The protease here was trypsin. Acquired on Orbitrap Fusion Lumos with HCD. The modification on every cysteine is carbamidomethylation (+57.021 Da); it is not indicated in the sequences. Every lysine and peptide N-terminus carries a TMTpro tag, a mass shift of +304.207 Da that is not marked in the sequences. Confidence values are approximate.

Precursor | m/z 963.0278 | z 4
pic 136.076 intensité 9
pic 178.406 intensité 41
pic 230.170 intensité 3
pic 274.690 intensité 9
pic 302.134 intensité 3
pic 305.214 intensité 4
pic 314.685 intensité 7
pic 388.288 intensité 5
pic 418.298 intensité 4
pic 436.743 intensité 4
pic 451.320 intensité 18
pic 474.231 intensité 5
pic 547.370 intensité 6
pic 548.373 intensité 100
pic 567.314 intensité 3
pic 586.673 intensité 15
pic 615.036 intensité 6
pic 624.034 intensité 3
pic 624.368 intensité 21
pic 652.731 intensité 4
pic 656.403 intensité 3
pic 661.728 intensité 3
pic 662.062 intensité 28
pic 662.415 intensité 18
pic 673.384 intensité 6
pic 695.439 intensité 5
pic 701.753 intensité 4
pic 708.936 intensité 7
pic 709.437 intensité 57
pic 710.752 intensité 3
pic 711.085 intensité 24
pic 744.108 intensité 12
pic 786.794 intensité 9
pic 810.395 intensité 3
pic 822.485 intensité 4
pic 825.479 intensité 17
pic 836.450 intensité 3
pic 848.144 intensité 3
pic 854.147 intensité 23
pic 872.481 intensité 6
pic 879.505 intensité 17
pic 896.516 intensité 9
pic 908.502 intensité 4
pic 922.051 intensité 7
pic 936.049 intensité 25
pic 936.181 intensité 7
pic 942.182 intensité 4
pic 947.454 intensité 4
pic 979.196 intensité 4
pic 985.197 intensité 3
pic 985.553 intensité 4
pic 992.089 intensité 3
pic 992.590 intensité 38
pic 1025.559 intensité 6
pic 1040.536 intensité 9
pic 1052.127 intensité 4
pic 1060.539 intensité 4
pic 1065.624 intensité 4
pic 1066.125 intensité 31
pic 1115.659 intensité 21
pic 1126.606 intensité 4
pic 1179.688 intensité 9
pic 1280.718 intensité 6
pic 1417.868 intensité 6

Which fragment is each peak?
{"imm Y": 136.076, "y2^2": 274.690, "internal TEA": 302.134, "cleaved tag": 305.214, "b1": 418.298, "b5^2": 436.743, "y1": 451.320, "y2": 548.373, "internal PENIL": 567.314, "b10^3": 586.673, "b11^3": 624.368, "b3": 656.403, "b12^3": 662.062, "y3": 662.415, "b7^2": 709.437, "b13^3": 711.085, "b14^3": 744.108, "b15^3": 786.794, "y11^2": 810.395, "b9^2": 822.485, "y4": 825.479, "b17^3": 854.147, "b5": 872.481, "b10^2": 879.505, "y5": 896.516, "b18^3": 908.502, "b11^2": 936.049, "b19^3": 942.182, "b20^3": 985.197, "b12^2": 992.590, "y6": 1025.559, "b13^2": 1066.125, "b14^2": 1115.659, "y7": 1126.606, "b15^2": 1179.688, "b17^2": 1280.718, "b7": 1417.868}

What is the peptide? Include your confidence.
- LTHTDLKPENILFVQSDYTEAYNPK | confident

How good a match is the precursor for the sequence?
m/z (calc) = 963.0277; error = +0.1 ppm.

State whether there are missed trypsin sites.
Missed sites: 0.

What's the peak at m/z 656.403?
m/z 656.403 is labelled b3, which refers to the first 3 residues (LTH), charge 1+.